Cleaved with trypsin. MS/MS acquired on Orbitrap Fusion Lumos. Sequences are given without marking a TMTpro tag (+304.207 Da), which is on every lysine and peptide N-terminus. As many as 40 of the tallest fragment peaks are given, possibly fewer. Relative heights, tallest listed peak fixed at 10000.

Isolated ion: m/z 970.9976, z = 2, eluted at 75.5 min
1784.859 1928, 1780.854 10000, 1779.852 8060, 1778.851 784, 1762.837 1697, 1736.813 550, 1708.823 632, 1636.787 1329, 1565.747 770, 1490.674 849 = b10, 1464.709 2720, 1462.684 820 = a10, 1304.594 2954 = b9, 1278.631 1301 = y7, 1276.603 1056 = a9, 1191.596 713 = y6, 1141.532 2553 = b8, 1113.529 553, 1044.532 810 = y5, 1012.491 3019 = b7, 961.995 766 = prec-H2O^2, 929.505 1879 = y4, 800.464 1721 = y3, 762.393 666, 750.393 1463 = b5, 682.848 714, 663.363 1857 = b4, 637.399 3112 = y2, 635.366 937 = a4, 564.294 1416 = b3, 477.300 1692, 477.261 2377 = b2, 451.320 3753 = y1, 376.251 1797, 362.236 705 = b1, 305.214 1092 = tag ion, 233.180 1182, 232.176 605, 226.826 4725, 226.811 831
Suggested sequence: GDSVSFDEYWK
Estimated confidence: 0.99
Close rivals: none in contention
Modifications: only the fixed ones; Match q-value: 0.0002